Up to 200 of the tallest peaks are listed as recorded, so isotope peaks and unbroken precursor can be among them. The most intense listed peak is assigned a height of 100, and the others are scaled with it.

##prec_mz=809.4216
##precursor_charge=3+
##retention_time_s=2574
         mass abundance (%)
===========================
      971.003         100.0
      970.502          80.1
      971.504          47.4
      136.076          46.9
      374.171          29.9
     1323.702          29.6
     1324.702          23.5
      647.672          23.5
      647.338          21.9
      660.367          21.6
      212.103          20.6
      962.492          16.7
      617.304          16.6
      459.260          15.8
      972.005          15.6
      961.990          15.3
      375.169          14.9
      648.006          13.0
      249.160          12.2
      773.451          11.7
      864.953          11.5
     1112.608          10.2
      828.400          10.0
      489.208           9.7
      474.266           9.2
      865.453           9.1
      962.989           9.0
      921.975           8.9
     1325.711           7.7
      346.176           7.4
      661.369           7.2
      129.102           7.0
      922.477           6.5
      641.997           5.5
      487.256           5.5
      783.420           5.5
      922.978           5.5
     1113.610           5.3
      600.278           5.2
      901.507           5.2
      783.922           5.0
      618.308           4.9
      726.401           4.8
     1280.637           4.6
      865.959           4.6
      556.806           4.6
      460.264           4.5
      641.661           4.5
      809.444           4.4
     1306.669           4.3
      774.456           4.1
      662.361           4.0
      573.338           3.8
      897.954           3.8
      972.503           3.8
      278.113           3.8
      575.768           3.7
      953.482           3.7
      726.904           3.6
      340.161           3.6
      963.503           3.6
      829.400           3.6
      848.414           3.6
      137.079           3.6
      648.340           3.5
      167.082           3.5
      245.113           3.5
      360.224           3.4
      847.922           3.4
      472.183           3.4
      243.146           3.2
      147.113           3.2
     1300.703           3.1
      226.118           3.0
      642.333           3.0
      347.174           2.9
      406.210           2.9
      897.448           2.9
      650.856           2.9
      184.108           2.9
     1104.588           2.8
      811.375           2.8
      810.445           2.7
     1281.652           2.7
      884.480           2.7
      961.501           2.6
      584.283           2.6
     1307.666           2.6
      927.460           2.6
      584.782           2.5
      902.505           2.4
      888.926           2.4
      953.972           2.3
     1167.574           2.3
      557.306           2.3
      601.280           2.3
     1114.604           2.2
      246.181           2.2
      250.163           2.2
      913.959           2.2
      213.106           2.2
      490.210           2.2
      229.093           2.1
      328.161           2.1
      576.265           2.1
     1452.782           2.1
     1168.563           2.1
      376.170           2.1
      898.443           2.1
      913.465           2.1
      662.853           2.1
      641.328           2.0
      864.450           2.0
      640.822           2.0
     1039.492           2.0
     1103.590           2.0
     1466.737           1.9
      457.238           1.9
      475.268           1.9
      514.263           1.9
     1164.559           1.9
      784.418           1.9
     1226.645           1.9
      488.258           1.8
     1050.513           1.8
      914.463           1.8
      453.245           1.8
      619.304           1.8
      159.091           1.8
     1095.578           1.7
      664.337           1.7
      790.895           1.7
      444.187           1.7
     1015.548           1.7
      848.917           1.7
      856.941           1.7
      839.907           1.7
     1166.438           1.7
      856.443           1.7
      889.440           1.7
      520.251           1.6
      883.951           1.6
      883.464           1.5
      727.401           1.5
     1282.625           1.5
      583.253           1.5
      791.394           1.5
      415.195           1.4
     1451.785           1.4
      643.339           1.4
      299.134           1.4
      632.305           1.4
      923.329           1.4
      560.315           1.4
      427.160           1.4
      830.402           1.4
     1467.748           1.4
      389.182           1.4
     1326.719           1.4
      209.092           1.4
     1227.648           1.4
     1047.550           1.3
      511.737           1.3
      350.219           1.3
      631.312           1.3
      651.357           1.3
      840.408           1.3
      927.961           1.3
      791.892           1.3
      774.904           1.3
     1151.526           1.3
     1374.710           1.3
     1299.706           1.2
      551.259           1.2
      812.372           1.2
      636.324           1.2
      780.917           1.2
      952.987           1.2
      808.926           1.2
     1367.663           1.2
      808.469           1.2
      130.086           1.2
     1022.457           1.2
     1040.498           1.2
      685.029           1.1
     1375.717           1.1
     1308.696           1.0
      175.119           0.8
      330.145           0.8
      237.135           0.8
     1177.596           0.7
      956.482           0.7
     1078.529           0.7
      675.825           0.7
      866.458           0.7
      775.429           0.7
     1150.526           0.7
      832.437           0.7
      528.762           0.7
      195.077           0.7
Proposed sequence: (-17.03)-QVYIPNYNKPNPNQISVNNVK
Estimated confidence: 99%
Mods: cyclisation to pyroglutamate on the N-terminus
Precursor error: +1.6 ppm
Cleavages seen: 18 of 20
Organism: Homo sapiens
Neutral mass: 2425.243 Da
Residues whose order the peaks leave open: Q1-Y3
Annotation: 129.102 (y1-H2O), 130.086 (y1-NH3), 136.076 (imm Y), 137.079 (imm Y M+1), 147.113 (y1), 184.108 (int. PN-CO), 212.103 (int. PN), 213.106 (int. PN M+1), 229.093 (int. NN), 243.146 (int. NK), 246.181 (y2), 278.113 (int. NY), 328.161 (int. VNN), 340.161 (int. PNQ), 346.176 (a3), 360.224 (y3), 374.171 (b3), 375.169 (int. PNY), 376.170 (int. PNY M+1), 406.210 (int. YNK), 415.195 (int. SVNN), 453.245 (int. PNQI), 457.238 (y4-NH3), 459.260 (a4), 460.264 (a4 M+1), 474.266 (y4), 475.268 (y4 M+1), 487.256 (b4), 488.258 (b4 M+1), 489.208 (int. PNYN), 490.210 (int. PNYN M+1), 520.251 (int. NYNK), 551.259 (int. PNPNQ), 556.806 (y10++), 557.306 (y10++ M+1), 573.338 (y5), 617.304 (int. PNYNK), 618.308 (int. PNYNK M+1), 660.367 (y6), 661.369 (y6 M+1), 662.361 (y12++), 664.337 (int. PNPNQI), 685.029 (y18+++), 726.401 (y13++), 726.904 (y13++ M+1), 727.401 (y13++ M+2), 773.451 (y7), 774.456 (y7 M+1), 774.904 (y14-NH3++), 783.420 (y14++), 783.922 (y14++ M+1), 784.418 (y14++ M+2), 856.443 (y15-NH3++), 856.941 (y15-NH3++ M+1), 864.953 (y15++), 865.453 (y15++ M+1), 865.959 (y15++ M+2), 866.458 (y15++ M+3), 883.951 (b15++), 884.480 (y8-NH3), 901.507 (y8), 902.505 (y8 M+1), 913.465 (y16-NH3++), 913.959 (y16-NH3++ M+1), 914.463 (y16-NH3++ M+2), 921.975 (y16++), 922.477 (y16++ M+1), 922.978 (y16++ M+2), 927.460 (b16++), 927.961 (b16++ M+1), 961.501 (y17-H2O++), 961.990 (y17-NH3++), 962.492 (y17-NH3++ M+1), 962.989 (y17-NH3++ M+2), 970.502 (y17++), 971.003 (y17++ M+1), 971.504 (y17++ M+2), 972.005 (y17++ M+3), 1015.548 (y9), 1095.578 (y10-NH3), 1112.608 (y10), 1113.610 (y10 M+1), 1114.604 (y10 M+2), 1226.645 (y11), 1227.648 (y11 M+1), 1306.669 (y12-NH3), 1307.666 (y12-NH3 M+1), 1323.702 (y12), 1324.702 (y12 M+1), 1325.711 (y12 M+2), 1326.719 (y12 M+3), 1451.785 (y13), 1452.782 (y13 M+1)

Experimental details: Material from Homo sapiens was analysed. Enzyme: trypsin. Fragmentation | HCD.